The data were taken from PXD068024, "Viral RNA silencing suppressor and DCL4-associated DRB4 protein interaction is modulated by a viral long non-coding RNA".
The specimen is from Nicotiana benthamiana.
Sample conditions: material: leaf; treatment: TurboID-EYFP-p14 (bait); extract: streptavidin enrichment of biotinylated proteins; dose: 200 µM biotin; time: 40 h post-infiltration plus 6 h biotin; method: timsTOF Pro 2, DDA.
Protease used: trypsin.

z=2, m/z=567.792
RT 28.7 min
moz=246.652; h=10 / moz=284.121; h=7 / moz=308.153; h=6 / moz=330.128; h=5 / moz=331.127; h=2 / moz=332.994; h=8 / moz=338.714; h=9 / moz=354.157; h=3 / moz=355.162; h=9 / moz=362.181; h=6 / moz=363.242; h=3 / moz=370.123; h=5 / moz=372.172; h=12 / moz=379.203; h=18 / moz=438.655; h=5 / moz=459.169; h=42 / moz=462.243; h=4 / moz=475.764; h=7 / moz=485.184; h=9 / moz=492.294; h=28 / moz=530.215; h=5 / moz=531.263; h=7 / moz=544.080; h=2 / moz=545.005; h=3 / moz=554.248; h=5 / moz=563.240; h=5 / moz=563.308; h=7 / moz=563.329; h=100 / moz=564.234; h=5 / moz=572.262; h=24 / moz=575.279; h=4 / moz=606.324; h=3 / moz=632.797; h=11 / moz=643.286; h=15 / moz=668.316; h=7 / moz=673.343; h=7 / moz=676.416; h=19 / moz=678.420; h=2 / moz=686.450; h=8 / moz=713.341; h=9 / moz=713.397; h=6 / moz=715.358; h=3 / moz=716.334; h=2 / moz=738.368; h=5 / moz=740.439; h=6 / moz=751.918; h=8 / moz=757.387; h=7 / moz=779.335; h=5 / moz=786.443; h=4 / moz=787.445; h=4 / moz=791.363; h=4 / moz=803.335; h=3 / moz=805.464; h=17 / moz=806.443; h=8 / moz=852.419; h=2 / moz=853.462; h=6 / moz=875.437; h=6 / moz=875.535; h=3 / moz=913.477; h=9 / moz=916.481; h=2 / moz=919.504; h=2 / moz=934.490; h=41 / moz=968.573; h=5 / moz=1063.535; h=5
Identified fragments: y3 (379.203); y4 (492.294); y5 (563.329); y6 (676.416); y6^2 (338.714); y7 (805.464); y8 (934.490); y9 (1063.535); b3 (330.128); b4 (459.169); b5 (572.262); b6 (643.286); y3-17 (362.181); y7-18 (787.445); y8-18 (916.481); b5-18 (554.248); b7-18 (738.368)
Candidates, best first:
#1 AEEEIALFGR [very strong]
PTMs: none; Elemental formula: C50H79N13O17; Calculated mass: 1133.5717 Da; Matched intensity: 56%; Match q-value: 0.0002; Observed mass: 1133.569 Da; Order taken from the database: F8-R10